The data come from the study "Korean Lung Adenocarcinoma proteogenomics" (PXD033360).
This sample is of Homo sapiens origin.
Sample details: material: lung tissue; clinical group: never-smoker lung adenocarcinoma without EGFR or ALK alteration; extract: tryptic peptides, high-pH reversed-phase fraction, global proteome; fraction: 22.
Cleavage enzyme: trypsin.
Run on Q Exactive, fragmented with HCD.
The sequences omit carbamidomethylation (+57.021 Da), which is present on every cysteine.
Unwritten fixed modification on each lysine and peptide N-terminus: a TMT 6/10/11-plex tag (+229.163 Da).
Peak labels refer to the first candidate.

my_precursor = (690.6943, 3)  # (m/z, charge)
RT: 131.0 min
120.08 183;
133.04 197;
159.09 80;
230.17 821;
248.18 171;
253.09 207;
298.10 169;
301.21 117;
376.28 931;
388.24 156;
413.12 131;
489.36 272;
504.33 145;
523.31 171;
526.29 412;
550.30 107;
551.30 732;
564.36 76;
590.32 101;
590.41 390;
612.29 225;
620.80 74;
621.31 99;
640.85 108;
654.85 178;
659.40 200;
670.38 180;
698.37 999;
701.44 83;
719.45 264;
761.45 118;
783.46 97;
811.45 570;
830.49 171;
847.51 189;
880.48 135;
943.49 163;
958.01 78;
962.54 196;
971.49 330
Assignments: 376.28 -> y1 +K | 489.36 -> y2 +I | 590.41 -> y3 +T | 719.45 -> y4 +E | 847.51 -> y5 +Q | 962.54 -> y6 +D | 550.30 -> y7 2+ +H | 301.21 -> b1 +A | 388.24 -> b2 +S | 551.30 -> b3 +Y | 698.37 -> b4 +F | 811.45 -> b5 +I | 971.49 -> b6 +C | 612.29 -> b8 2+ +HD | 701.44 -> y4-H2O | 830.49 -> y5-NH3 | 621.31 -> y8-H2O 2+ | 523.31 -> a3 | 670.38 -> a4 | 783.46 -> a5 | 943.49 -> a6 | 253.09 -> internal-HD | 298.10 -> internal-CH | 413.12 -> internal-CHD | 120.08 -> immonium F | 133.04 -> immonium C(cam) | 230.17 -> whole tag
Peptide: ASYFICHDQETIK
How sure: near certain
Modified residues: only the fixed ones; Theoretical neutral mass: 2069.0658 Da; Mass error: -2.3 ppm; Cleavages seen: 12 of 12; Protein's organism: Homo sapiens; Neutral mass: 2069.061 Da; Stretches of unproven order: none